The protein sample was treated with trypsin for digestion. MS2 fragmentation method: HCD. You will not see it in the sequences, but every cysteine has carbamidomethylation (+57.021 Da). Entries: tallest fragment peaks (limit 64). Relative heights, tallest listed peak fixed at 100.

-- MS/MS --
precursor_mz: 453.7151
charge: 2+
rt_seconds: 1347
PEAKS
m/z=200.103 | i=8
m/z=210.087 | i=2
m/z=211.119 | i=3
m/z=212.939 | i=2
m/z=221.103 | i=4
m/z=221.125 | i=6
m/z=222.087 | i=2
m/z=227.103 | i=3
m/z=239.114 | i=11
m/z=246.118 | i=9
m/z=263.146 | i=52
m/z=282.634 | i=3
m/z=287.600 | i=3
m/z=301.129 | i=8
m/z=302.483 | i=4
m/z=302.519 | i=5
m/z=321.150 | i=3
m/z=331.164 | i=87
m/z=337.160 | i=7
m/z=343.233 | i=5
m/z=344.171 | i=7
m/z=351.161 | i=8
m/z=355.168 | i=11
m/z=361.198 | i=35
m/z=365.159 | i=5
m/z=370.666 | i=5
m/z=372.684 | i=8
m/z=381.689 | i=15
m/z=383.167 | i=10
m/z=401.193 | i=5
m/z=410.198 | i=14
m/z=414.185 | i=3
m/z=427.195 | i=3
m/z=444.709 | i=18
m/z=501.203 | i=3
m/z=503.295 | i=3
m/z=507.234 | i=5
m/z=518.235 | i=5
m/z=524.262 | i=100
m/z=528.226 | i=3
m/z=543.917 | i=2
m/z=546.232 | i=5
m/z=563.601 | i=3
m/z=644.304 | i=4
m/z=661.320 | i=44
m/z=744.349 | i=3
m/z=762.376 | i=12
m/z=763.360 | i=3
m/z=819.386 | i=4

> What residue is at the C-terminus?
Arginine (R).

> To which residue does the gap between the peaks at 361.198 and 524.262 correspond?
A residue mass of 163.063, that of tyrosine (Y), matches the observed gap of 163.064.

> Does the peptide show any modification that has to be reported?
None to report.

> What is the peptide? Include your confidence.
SGTHYWR
Estimated probability: 99%

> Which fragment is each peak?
{"361.198": "y2", "524.262": "y3", "661.320": "y4", "331.164": "y4^2", "381.689": "y5^2", "819.386": "y6", "410.198": "y6^2", "383.167": "b4", "546.232": "b5", "344.171": "y2-17", "507.234": "y3-17", "372.684": "y5-18^2", "401.193": "y6-18^2", "365.159": "b4-18", "518.235": "a5", "444.709": "precursor-18^2", "211.119": "int(TH-28)", "221.103": "int(TH-18)", "239.114": "int(TH)", "301.129": "int(HY)"}